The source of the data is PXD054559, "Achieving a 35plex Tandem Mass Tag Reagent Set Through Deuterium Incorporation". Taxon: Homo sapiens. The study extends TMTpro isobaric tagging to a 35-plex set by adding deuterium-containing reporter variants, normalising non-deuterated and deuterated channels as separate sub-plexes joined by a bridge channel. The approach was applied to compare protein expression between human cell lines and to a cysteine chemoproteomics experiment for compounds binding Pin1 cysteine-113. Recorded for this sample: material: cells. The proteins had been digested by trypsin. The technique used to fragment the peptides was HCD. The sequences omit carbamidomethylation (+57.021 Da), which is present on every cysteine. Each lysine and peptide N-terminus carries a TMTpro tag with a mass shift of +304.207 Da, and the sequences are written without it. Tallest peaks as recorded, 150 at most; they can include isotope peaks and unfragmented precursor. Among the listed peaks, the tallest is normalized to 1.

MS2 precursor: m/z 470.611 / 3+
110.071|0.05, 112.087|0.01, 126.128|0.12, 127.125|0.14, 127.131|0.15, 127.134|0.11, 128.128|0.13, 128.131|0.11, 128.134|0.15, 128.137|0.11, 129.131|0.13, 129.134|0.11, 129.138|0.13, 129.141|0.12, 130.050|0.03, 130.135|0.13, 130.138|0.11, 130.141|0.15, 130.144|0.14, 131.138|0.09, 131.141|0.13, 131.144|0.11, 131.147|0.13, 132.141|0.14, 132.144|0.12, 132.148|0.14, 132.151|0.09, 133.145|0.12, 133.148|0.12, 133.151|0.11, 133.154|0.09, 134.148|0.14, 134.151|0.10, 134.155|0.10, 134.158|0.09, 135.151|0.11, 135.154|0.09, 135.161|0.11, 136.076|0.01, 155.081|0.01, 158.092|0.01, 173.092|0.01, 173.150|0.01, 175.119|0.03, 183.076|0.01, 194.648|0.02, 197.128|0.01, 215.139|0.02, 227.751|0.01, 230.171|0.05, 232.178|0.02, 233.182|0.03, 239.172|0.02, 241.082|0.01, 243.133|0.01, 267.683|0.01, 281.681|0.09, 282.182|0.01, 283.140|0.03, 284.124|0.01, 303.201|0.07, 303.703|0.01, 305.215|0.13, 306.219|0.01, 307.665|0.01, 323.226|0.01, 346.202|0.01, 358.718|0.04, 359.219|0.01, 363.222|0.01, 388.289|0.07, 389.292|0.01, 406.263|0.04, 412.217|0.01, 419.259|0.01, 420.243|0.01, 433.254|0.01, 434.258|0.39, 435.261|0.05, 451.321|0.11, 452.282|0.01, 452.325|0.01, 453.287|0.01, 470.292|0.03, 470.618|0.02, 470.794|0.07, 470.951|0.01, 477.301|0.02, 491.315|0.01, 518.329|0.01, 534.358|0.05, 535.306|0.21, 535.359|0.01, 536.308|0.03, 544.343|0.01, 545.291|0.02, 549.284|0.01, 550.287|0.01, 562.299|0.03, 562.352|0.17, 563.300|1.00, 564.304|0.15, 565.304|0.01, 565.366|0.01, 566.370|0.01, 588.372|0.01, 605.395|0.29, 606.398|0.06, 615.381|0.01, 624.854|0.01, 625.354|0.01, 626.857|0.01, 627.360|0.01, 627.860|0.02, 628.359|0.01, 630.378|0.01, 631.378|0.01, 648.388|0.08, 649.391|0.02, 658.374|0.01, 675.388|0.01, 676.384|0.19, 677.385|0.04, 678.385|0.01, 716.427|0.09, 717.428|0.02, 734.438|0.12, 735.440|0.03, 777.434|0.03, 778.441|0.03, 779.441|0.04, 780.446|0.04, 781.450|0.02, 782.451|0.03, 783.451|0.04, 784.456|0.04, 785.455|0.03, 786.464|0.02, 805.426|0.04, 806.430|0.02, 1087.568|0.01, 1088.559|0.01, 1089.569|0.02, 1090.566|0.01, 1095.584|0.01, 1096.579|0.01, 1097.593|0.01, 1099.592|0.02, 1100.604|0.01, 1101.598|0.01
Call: EEIEAT(-18.01)K
Match probability: 0.85
Lower-ranked matches: EELEAT(-18.01)K, 0.05
Formula: C50[13C]14H106N10[15N]4O20; Monoisotopic mass: 1408.8059 Da; Share of listed intensity explained: 83%; Backbone bonds with an ion: 6 of 6; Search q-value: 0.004
Peak assignments, assuming the first: 451.321: y1 +K | 534.358: y2 +T(-18.01) | 267.683: y2++ | 605.395: y3 +A | 303.201: y3++ | 734.438: y4 +E | 434.258: b1 +E | 563.300: b2 +E | 676.384: b3 +I | 805.426: b4 +E | 588.372: y3-NH3 | 716.427: y4-H2O | 358.718: y4-H2O++ | 545.291: b2-H2O | 658.374: b3-H2O | 406.263: a1 | 535.306: a2 | 648.388: a3 | 777.434: a4 | 155.081: internal AT(-18.01) | 215.139: internal EI-CO | 243.133: internal EI | 284.124: internal EAT(-18.01) | 305.215: cleaved tag | 126.128: reporter | 127.125: reporter | 127.131: reporter | 127.134: reporter | 128.128: reporter | 128.131: reporter | 128.134: reporter | 128.137: reporter | 129.131: reporter | 129.134: reporter | 129.138: reporter | 129.141: reporter | 130.135: reporter | 130.138: reporter | 130.141: reporter | 130.144: reporter | 131.138: reporter | 131.141: reporter | 131.144: reporter | 131.147: reporter | 132.141: reporter | 132.144: reporter | 132.148: reporter | 132.151: reporter | 133.145: reporter | 133.148: reporter | 133.151: reporter | 133.154: reporter | 134.148: reporter | 134.151: reporter | 134.155: reporter | 134.158: reporter | 135.151: reporter | 135.154: reporter | 135.161: reporter | 303.703: y3++ isotope | 306.219: cleaved tag isotope | 359.219: y4-H2O++ isotope | 435.261: b1 isotope | 452.325: y1 isotope | 535.359: y2 isotope | 536.308: a2 isotope | 564.304: b2 isotope | 565.304: b2 2nd isotope | 606.398: y3 isotope | 649.391: a3 isotope | 677.385: b3 isotope | 678.385: b3 2nd isotope | 717.428: y4-H2O isotope | 735.440: y4 isotope | 806.430: b4 isotope